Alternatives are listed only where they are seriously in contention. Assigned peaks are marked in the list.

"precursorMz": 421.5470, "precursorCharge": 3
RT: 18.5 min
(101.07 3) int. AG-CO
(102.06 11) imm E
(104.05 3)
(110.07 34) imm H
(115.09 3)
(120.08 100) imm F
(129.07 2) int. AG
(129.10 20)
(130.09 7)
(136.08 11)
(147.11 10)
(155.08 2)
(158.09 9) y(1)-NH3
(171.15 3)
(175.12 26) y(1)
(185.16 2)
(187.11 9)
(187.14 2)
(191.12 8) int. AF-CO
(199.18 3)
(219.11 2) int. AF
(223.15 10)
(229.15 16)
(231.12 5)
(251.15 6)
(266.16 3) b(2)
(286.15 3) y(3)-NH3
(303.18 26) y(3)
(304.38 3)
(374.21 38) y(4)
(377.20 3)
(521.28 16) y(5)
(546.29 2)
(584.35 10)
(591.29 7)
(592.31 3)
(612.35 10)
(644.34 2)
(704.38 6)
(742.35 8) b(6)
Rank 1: KHFEEAFAGAR [99%]
PTMs: none
Chemical formula: C57H83N17O16
Share of listed intensity explained: 64%
Backbone bonds with an ion: 5 of 10
From protein: AAA+ ATPase domain-containing protein (PCOR1329_LOCUS28805, A0ABN9SFF3)
Residues: 253-263
Residues whose order the peaks leave open: K1-H2, F3-A6, G9-A10

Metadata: Source organism: Prorocentrum donghaiense. Sample details: material: cells (field phytoplankton); setting: coastal sea, dinoflagellate bloom area; extract: tryptic peptides, high-pH reversed-phase fraction. The protease here was trypsin. Fragmentation was carried out by HCD, with Q Exactive HF as the instrument.